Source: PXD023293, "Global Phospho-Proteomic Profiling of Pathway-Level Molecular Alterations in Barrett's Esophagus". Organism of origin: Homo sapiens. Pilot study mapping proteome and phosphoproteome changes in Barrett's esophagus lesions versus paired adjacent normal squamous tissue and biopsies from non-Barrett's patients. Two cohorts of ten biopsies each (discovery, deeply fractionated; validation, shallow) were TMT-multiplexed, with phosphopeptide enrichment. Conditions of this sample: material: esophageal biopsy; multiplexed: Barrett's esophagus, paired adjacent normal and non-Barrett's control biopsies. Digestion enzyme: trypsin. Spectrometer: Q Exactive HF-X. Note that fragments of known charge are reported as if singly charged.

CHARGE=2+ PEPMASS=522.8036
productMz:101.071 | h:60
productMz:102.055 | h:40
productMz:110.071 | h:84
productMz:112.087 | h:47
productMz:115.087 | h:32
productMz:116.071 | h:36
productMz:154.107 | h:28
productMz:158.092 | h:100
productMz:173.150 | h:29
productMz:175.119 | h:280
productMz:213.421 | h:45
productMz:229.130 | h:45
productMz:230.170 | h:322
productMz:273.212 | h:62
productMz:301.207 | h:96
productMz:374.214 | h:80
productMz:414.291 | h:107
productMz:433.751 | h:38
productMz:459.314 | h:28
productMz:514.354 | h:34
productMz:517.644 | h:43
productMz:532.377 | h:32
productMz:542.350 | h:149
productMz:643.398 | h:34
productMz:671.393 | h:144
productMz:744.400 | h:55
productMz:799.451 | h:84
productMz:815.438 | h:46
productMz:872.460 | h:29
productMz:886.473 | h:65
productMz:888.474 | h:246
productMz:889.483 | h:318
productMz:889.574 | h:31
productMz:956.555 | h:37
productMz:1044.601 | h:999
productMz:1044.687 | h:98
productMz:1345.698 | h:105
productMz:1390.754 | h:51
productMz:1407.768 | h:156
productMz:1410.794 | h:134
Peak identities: 175.12 [y1 +R], 374.21 [y3 +QA], 744.40 [y6 +LQE], 301.21 [b1 +(tmt)-A], 414.29 [b2 +L], 542.35 [b3 +Q], 671.39 [b4 +E], 799.45 [b5 +Q], 158.09 [y1-NH3], 229.13 [y2-NH3], 273.21 [a1], 514.35 [a3], 643.40 [a4], 1044.60 [precursor], 101.07 [immonium Q], 102.06 [immonium E], 112.09 [immonium R-NH3], 230.17 [tag ion]
Shortlist:
1) (tmt)-ALQEQAR	98%
PTMs: a TMT 6/10/11-plex tag on the N-terminus; Monoisotopic mass: 1043.5926 Da; Error: -0.0 ppm; Share of listed intensity explained: 62%; Cleavages seen: 6 of 6; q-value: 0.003; Protein: Nesprin-1 (SYNE1, Q8NF91); Position in protein: 4081-4087; Organism: Homo sapiens; Precursor neutral mass: 1043.593 Da; Stretches of unproven order: none